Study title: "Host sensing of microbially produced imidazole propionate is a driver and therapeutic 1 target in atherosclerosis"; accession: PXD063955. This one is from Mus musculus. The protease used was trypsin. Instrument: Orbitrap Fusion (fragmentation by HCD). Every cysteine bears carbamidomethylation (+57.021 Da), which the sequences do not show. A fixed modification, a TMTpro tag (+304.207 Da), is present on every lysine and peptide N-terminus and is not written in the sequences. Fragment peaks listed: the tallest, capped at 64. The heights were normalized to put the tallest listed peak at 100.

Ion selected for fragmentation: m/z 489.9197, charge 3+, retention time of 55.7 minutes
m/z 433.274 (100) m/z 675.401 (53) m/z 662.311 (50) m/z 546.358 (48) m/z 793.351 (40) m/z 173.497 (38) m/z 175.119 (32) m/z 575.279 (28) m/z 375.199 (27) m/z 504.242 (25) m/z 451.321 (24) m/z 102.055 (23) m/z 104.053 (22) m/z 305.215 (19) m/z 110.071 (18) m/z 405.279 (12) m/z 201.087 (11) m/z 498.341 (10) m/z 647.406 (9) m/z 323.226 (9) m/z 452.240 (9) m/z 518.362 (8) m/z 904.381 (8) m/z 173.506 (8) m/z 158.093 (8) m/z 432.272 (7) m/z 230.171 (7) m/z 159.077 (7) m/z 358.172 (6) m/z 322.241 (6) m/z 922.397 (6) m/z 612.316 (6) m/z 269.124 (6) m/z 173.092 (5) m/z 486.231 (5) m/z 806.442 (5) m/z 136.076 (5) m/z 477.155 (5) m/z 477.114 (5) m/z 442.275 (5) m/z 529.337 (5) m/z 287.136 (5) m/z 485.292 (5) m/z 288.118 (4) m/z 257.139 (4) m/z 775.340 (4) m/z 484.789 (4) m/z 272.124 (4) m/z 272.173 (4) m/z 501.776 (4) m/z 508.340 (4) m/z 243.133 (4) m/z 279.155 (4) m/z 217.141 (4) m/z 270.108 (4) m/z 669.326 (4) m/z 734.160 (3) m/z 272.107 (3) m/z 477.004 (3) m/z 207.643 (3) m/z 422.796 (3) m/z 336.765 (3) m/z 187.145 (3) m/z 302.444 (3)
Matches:
1) QLEMSAEAER	very high
Modifications: only the fixed ones | Monoisotopic mass: 1466.7360 Da | Intensity explained: 72% | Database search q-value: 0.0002 | Species: Mus musculus | Observed mass: 1466.737 Da | Residues whose order the peaks leave open: A8-E9
Identified fragments: 175.119 y1 | 375.199 y3 | 504.242 y4 | 575.279 y5 | 662.311 y6 | 793.351 y7 | 922.397 y8 | 433.274 b1 | 546.358 b2 | 675.401 b3 | 806.442 b4 | 158.093 y1-NH3 | 287.136 y2-NH3 | 358.172 y3-NH3 | 486.231 y4-H2O | 775.340 y7-H2O | 904.381 y8-H2O | 529.337 b2-NH3 | 405.279 a1 | 518.362 a2 | 647.406 a3 | 159.077 internal SA | 173.092 internal AE-CO | 201.087 internal AE | 243.133 internal LE | 270.108 internal SAE-H2O | 272.124 internal AEA | 288.118 internal SAE | 102.055 Imm-E | 104.053 Imm-M | 305.215 whole tag